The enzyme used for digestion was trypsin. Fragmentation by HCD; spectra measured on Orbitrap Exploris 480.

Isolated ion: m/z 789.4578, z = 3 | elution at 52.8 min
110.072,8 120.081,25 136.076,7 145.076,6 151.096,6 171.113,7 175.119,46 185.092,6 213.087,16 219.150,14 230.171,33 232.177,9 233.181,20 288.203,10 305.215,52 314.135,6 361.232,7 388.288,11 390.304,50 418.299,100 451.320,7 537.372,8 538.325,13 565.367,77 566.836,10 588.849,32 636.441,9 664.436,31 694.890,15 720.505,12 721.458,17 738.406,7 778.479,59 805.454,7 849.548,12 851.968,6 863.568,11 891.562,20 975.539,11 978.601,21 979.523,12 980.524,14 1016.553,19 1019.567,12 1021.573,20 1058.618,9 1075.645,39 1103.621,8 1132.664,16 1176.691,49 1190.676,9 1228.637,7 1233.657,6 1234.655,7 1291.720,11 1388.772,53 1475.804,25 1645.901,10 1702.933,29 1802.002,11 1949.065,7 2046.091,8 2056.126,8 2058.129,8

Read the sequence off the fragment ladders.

Given a precursor m/z of 789.4578 and a charge of 3+, the neutral mass equals 2365.352 Da.

y ladder as read from the C-terminus, with water plus a proton (19.018) as the base:
y1 175.119: +156.101 = R
y2 288.203: +113.084 = L/I
y3 720.505: +432.302 = K(+304.21)
y4 849.548: +129.043 = E
y ion 1176.691: +327.143 = an open gap
y ion 1475.804: +299.113 = an open gap
y ion 1645.901: +170.097 = possibly A + V, or G + L/I (order not shown)
y ion 1702.933: +57.032 = G
y ion 1802.002: +99.069 = V
y ion 1949.065: +147.063 = F
How far from the last y ion to MH+? 417.29 = L/I with the terminal +304.21

Reading from the N-terminal end, the b series starts at a proton (1.007):
b1 418.299: +417.292 = L/I with the terminal +304.21
b2 565.367: +147.068 = F
b3 664.436: +99.069 = V
b4 721.458: +57.022 = G
b5 778.479: +57.021 = G
b6 891.562: +113.083 = L/I
b7 978.601: +87.039 = S
b8 1075.645: +97.044 = P
b9 1190.676: +115.031 = D
b10 1291.720: +101.044 = T
b11 1388.772: +97.052 = P

Across the two ladders, b 1388.772 to the complement of y 849.548: 129.05 = E

The matched sequence, [+304.2071]-IFVGGLSPDTPEEK[+304.2071]IR, has a theoretical mass of 2365.350 Da. The mass differences alone cannot distinguish L from I.

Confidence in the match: 0.99
Peaks accounted for: [(120.081, "F immonium"), (171.113, "internal GL"), (175.119, "y1"), (185.092, "internal SP"), (213.087, "internal PD"), (288.203, "y2"), (305.215, "whole tag"), (314.135, "internal PDT"), (390.304, "a1"), (418.299, "b1"), (537.372, "a2"), (538.325, "y6++"), (565.367, "b2"), (588.849, "y7++"), (636.441, "a3"), (664.436, "b3"), (694.890, "y9++"), (720.505, "y3"), (721.458, "b4"), (738.406, "y10++"), (778.479, "b5"), (849.548, "y4"), (851.968, "y13++"), (863.568, "a6"), (891.562, "b6"), (978.601, "b7"), (1058.618, "y6-NH3"), (1075.645, "b8"), (1176.691, "y7"), (1190.676, "b9"), (1291.720, "b10"), (1388.772, "b11"), (1475.804, "y10"), (1645.901, "y12"), (1702.933, "y13"), (1802.002, "y14"), (1949.065, "y15")]